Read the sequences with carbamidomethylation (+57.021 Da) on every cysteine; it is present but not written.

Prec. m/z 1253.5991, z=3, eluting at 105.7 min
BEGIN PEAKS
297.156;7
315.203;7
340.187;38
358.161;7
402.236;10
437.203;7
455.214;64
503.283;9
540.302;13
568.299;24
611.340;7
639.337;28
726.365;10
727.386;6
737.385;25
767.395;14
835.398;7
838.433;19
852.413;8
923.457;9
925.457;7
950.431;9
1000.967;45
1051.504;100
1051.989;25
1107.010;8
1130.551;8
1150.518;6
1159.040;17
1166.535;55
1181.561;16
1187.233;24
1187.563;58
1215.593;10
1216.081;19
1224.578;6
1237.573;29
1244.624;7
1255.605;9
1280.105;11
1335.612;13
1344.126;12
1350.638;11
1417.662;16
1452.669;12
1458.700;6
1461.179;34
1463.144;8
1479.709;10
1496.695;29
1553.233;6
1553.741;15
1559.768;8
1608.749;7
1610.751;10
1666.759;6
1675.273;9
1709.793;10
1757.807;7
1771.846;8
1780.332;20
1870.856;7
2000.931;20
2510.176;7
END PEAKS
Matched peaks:
| m/z | ion |
|---|---|
| 315.20 | y3 |
| 402.24 | y4 |
| 503.28 | y5 |
| 737.39 | y7 |
| 852.41 | y8 |
| 923.46 | y9 |
| 1051.50 | y11 |
| 1166.54 | y12 |
| 1237.57 | y13 |
| 1479.71 | y15 |
| 1608.75 | y16 |
| 1709.79 | y17 |
| 2000.93 | y20 |
| 1000.97 | y20(2+) |
| 1159.04 | y23(2+) |
| 1280.11 | y25(2+) |
| 1344.13 | y26(2+) |
| 1417.66 | y27(2+) |
| 1461.18 | y28(2+) |
| 1496.70 | y29(2+) |
| 1553.23 | y30(2+) |
| 1610.75 | y31(2+) |
| 1675.27 | y32(2+) |
| 1780.33 | y34(2+) |
| 1187.23 | y34(3+) |
| 297.16 | b3 |
| 767.40 | b7 |
| 838.43 | b8 |
| 925.46 | b9 |
| 1107.01 | y22-17(2+) |
| 1150.52 | y23-17(2+) |
| 1335.61 | y26-17(2+) |
| 1452.67 | y28-17(2+) |
| 1666.76 | y32-17(2+) |
| 1771.85 | y34-17(2+) |
| 340.19 | internal-PLE |
| 358.16 | internal-LED |
| 455.21 | internal-PLED |
| 568.30 | internal-PLEDL |
| 639.34 | internal-PLEDLA |
| 1187.56 | y34(3+) isotope |
| 1553.74 | y30(2+) isotope |
Candidate sequences: {"AQPLEDLASFQELSQTPGHTEELAN[+0.9840]GAADSFTSAPK": 0.99}
Mods: deamidation on N25
Chemical formula: C162H248N42O61
Calculated monoisotopic mass: 3757.7595 Da
Source protein: Proliferation marker protein Ki-67 (MKI67, P46013)
Taxon: Homo sapiens
Neutral mass: 3757.775 Da

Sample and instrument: Sample from Homo sapiens. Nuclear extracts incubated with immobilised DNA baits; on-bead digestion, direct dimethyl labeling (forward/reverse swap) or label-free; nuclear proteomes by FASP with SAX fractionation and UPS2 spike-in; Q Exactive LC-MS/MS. Experimental condition: treatment: SP1 motif DNA; method: label-free; digestion: trypsin and LysC. Cleaved with trypsin. MS/MS fragmentation: HCD.